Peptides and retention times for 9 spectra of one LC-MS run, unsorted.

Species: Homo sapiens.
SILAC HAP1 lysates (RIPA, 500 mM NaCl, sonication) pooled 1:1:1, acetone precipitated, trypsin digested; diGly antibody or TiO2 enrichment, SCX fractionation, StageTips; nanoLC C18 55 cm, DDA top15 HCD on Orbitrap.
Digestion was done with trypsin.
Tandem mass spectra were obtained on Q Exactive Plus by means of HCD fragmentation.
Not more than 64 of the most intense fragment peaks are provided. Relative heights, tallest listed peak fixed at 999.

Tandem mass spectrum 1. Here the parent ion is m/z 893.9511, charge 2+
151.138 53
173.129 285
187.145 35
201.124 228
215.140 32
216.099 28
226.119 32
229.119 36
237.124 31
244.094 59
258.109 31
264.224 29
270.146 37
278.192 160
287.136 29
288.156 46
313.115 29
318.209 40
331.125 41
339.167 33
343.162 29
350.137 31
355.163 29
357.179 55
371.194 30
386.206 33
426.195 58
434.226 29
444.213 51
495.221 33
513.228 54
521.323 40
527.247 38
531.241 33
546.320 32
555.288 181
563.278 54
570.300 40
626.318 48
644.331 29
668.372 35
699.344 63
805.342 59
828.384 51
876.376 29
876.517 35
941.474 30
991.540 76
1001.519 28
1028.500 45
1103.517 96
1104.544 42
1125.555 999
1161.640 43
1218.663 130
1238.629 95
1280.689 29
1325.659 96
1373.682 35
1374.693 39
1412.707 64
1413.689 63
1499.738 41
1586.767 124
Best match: TVSSSSLPSLEEYEPR[+6.0201] (90%)
Fragment assignments: 278.192 (y2 +PR[+6.0201]); 570.300 (y4 +YE); 699.344 (y5 +E); 828.384 (y6 +E); 941.474 (y7 +L); 1028.500 (y8 +S); 1125.555 (y9 +P); 563.278 (y9++); 1238.629 (y10 +L); 1325.659 (y11 +S); 1412.707 (y12 +S); 1499.738 (y13 +S); 1586.767 (y14 +S); 201.124 (b2 +TV); 288.156 (b3 +S); 270.146 (b3-H2O); 357.179 (b4-H2O); 444.213 (b5-H2O); 531.241 (b6-H2O); 644.331 (b7-H2O); 173.129 (a2)
Eluted at 57.1 min

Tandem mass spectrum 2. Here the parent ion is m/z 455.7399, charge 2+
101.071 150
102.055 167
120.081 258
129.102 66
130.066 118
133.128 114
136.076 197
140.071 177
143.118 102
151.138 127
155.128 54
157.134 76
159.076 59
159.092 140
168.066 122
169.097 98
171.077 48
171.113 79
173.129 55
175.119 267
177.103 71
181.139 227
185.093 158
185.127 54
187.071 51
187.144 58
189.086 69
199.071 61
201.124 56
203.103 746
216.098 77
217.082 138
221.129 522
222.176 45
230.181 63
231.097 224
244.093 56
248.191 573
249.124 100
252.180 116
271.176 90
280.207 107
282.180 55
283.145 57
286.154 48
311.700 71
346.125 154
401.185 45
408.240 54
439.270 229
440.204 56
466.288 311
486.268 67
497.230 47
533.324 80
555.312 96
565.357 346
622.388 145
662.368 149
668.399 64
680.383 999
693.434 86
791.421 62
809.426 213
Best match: TEDVWVR[+6.0201] (99%)
Fragment assignments: 181.139 (y1 +R[+6.0201]); 280.207 (y2 +V); 466.288 (y3 +W); 565.357 (y4 +V); 680.383 (y5 +D); 809.426 (y6 +E); 231.097 (b2 +TE); 346.125 (b3 +D); 662.368 (y5-H2O); 791.421 (y6-H2O); 203.103 (a2); 401.185 (int(DVW)); 102.055 (immonium E); 159.092 (immonium W)
Eluted at 37.6 min

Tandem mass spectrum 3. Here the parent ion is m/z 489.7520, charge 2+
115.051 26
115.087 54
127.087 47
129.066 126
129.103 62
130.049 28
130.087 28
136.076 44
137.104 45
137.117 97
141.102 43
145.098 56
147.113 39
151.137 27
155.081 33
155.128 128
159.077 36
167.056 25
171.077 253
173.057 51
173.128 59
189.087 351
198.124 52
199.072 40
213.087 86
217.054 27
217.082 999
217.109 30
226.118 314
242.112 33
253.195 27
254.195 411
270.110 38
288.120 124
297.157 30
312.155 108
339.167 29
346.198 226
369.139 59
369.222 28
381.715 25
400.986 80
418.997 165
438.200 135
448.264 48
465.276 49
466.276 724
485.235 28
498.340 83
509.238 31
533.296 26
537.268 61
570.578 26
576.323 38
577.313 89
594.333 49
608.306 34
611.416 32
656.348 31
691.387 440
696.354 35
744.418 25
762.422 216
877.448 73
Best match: TDAPQPDVK[+8.0142] (99%)
Fragment assignments: 155.128 (y1 +K[+8.0142]); 254.195 (y2 +V); 369.222 (y3 +D); 466.276 (y4 +P); 594.333 (y5 +Q); 691.387 (y6 +P); 346.198 (y6++); 762.422 (y7 +A); 381.715 (y7++); 877.448 (y8 +D); 217.082 (b2 +TD); 288.120 (b3 +A); 137.117 (y1-H2O); 448.264 (y4-H2O); 576.323 (y5-H2O); 577.313 (y5-NH3); 744.418 (y7-H2O); 199.072 (b2-H2O); 270.110 (b3-H2O); 189.087 (a2); 198.124 (int(PQ-CO)); 213.087 (int(PD)); 226.118 (int(PQ)); 297.157 (int(APQ)); 312.155 (int(PDV)); 438.200 (int(PQPD)); 537.268 (int(PQPDV))
Eluted at 22.4 min

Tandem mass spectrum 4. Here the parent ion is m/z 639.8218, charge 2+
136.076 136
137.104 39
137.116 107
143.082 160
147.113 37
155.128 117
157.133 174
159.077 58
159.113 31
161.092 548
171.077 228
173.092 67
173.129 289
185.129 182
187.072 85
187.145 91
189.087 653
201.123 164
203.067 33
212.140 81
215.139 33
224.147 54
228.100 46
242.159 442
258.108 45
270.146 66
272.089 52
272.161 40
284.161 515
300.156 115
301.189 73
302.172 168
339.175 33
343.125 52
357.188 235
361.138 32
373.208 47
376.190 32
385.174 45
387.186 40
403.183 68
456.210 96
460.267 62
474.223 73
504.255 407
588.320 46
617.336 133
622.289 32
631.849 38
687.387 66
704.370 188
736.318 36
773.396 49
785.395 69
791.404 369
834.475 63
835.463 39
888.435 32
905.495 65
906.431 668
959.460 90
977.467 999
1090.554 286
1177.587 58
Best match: TSLADSSIFDSK[+8.0142] (99%)
Fragment assignments: 155.128 (y1 +K[+8.0142]); 242.159 (y2 +S); 357.188 (y3 +D); 504.255 (y4 +F); 617.336 (y5 +I); 704.370 (y6 +S); 791.404 (y7 +S); 906.431 (y8 +D); 977.467 (y9 +A); 1090.554 (y10 +L); 1177.587 (y11 +S); 189.087 (b2 +TS); 302.172 (b3 +L); 373.208 (b4 +A); 137.116 (y1-H2O); 224.147 (y2-H2O); 339.175 (y3-H2O); 773.396 (y7-H2O); 959.460 (y9-H2O); 171.077 (b2-H2O); 284.161 (b3-H2O); 161.092 (a2); 157.133 (int(LA-CO)); 159.077 (int(AD-CO)); 173.129 (int(SL-CO)); 185.129 (int(LA)); 187.072 (int(AD)); 201.123 (int(SL)); 203.067 (int(DS)); 272.161 (int(SLA)); 300.156 (int(LAD)); 361.138 (int(ADSS)); 376.190 (int(IFD)); 387.186 (int(SLAD)); 403.183 (int(DSSI))
Eluted at 49.7 min

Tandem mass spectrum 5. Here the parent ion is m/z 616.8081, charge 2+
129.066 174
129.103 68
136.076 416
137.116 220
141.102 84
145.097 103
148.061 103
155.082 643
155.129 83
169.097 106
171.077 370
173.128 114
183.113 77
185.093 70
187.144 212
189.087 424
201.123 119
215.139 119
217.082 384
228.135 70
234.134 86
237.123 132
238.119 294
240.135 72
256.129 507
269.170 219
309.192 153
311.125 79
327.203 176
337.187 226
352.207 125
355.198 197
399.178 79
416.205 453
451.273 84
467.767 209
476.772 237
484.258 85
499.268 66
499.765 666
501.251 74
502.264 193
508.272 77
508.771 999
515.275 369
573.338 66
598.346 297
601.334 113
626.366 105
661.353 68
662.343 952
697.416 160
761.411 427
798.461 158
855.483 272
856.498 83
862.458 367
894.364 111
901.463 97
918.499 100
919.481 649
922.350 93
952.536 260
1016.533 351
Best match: TDPGTVFVM[+15.9949]NK[+8.0142] (99%)
Fragment assignments: 155.129 (y1 +K[+8.0142]); 269.170 (y2 +N); 416.205 (y3 +M[+15.9949]); 515.275 (y4 +V); 662.343 (y5 +F); 761.411 (y6 +V); 862.458 (y7 +T); 919.481 (y8 +G); 1016.533 (y9 +P); 508.771 (y9++); 217.082 (b2 +TD); 137.116 (y1-H2O); 352.207 (y3-CH4SO); 399.178 (y3-NH3); 451.273 (y4-CH4SO); 598.346 (y5-CH4SO); 697.416 (y6-CH4SO); 798.461 (y7-CH4SO); 855.483 (y8-CH4SO); 901.463 (y8-H2O); 952.536 (y9-CH4SO); 476.772 (y9-CH4SO++); 499.765 (y9-H2O++); 189.087 (a2); 155.082 (int(PG)); 173.128 (int(TV-CO)); 183.113 (int(TV-H2O)); 201.123 (int(TV)); 238.119 (int(PGT-H2O)); 256.129 (int(PGT)); 355.198 (int(PGTV)); 502.264 (int(PGTVF)); 601.334 (int(PGTVFV))
Eluted at 39.5 min

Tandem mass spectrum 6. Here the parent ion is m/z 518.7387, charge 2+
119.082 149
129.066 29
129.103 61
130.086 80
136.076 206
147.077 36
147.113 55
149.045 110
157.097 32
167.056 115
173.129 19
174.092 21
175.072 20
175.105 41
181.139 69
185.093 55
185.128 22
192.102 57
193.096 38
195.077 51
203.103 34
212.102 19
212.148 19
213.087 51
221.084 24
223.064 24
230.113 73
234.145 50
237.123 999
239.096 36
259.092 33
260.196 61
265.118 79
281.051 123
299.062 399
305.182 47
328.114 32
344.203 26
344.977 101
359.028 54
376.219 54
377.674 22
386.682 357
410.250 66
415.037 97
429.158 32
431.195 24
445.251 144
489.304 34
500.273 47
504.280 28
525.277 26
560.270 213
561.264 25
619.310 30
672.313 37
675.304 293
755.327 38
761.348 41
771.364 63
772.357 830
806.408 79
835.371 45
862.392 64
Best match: TYPDDTYR[+6.0201] (99%)
Fragment assignments: 181.139 (y1 +R[+6.0201]); 344.203 (y2 +Y); 445.251 (y3 +T); 675.304 (y5 +DD); 772.357 (y6 +P); 386.682 (y6++); 265.118 (b2 +TY); 755.327 (y6-NH3); 377.674 (y6-H2O++); 237.123 (a2); 185.093 (int(PD-CO)); 213.087 (int(PD)); 328.114 (int(PDD)); 136.076 (immonium Y)
Eluted at 26.6 min

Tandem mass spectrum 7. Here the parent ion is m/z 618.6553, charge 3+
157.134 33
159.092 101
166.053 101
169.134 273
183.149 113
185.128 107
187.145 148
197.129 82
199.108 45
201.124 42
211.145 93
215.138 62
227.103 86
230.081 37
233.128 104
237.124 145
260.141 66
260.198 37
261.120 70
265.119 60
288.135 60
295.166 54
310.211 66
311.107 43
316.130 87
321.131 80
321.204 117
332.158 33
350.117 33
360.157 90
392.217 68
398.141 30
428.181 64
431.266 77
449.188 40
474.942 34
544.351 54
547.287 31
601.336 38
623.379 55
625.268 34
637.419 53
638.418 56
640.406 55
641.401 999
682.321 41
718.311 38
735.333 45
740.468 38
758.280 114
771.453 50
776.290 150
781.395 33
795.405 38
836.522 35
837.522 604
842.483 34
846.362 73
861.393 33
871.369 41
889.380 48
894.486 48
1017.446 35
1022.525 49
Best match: TYYM[+15.9949]SGGLQPVPIVFR[+10.0083] (99%)
Fragment assignments: 185.128 (y1 +R[+10.0083]); 431.266 (y3 +VF); 544.351 (y4 +I); 641.401 (y5 +P); 321.204 (y5++); 740.468 (y6 +V); 837.522 (y7 +P); 265.119 (b2 +TY); 428.181 (b3 +Y); 776.290 (b7); 889.380 (b8 +L); 1017.446 (b9 +Q); 758.280 (b7-H2O); 871.369 (b8-H2O); 237.124 (a2); 169.134 (int(PV-CO)); 183.149 (int(PI-CO)); 197.129 (int(PV)); 211.145 (int(PI)); 310.211 (int(VPI)); 311.107 (int(YM[+15.9949])); 398.141 (int(YM[+15.9949]S))
Eluted at 69.1 min

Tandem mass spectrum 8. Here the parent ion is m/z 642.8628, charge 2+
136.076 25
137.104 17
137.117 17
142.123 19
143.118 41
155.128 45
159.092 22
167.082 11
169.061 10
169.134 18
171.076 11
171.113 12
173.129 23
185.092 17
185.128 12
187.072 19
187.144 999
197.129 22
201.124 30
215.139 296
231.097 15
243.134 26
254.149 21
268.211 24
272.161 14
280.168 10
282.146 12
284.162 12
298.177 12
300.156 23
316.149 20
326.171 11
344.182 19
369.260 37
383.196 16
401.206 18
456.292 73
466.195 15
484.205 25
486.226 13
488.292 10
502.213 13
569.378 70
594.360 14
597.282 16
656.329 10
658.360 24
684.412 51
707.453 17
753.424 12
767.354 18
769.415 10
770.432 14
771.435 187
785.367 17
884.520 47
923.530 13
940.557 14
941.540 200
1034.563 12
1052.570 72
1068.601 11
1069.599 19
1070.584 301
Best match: TLEGLSDLSTIK[+8.0142] (99%)
Fragment assignments: 155.128 (y1 +K[+8.0142]); 268.211 (y2 +I); 369.260 (y3 +T); 456.292 (y4 +S); 569.378 (y5 +L); 771.435 (y7 +SD); 884.520 (y8 +L); 941.540 (y9 +G); 1070.584 (y10 +E); 215.139 (b2 +TL); 344.182 (b3 +E); 401.206 (b4 +G); 137.117 (y1-H2O); 753.424 (y7-H2O); 923.530 (y9-H2O); 1052.570 (y10-H2O); 197.129 (b2-H2O); 326.171 (b3-H2O); 383.196 (b4-H2O); 187.144 (a2); 143.118 (int(GL-CO)); 169.061 (int(EG-H2O)); 171.113 (int(GL)); 173.129 (int(LS-CO)); 187.072 (int(EG)); 201.124 (int(LS)); 243.134 (int(LE)); 282.146 (int(LEG-H2O)); 300.156 (int(LEG)); 316.149 (int(LSD))
Eluted at 57.6 min

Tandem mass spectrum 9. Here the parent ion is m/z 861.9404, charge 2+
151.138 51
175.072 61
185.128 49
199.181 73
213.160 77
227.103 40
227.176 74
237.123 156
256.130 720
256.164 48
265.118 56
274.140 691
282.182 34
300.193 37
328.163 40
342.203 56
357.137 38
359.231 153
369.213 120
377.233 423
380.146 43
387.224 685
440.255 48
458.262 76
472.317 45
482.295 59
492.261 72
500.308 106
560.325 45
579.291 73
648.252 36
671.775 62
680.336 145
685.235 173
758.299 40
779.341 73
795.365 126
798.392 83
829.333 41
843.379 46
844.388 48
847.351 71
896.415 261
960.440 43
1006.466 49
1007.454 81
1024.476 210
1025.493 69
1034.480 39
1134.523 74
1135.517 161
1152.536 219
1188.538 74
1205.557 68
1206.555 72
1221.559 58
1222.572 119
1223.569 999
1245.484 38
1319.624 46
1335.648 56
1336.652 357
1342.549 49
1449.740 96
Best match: SSVLIAQQTDTSDPEK[+4.0251] (99%)
Fragment assignments: 151.138 (y1 +K[+4.0251]); 377.233 (y3 +PE); 492.261 (y4 +D); 579.291 (y5 +S); 680.336 (y6 +T); 795.365 (y7 +D); 896.415 (y8 +T); 1024.476 (y9 +Q); 1152.536 (y10 +Q); 1223.569 (y11 +A); 1336.652 (y12 +I); 1449.740 (y13 +L); 175.072 (b2 +SS); 274.140 (b3 +V); 387.224 (b4 +L); 500.308 (b5 +I); 1006.466 (y9-H2O); 1007.454 (y9-NH3); 1134.523 (y10-H2O); 1205.557 (y11-H2O); 1319.624 (y12-NH3); 256.130 (b3-H2O); 369.213 (b4-H2O); 482.295 (b5-H2O); 359.231 (a4); 472.317 (a5); 185.128 (int(IA)); 199.181 (int(LI-CO)); 213.160 (int(VL)); 227.103 (int(PE)); 227.176 (int(LI)); 282.182 (int(SVL-H2O)); 300.193 (int(SVL)); 328.163 (int(AQQ)); 1206.555 (y11-H2O isotope)
Eluted at 37.7 min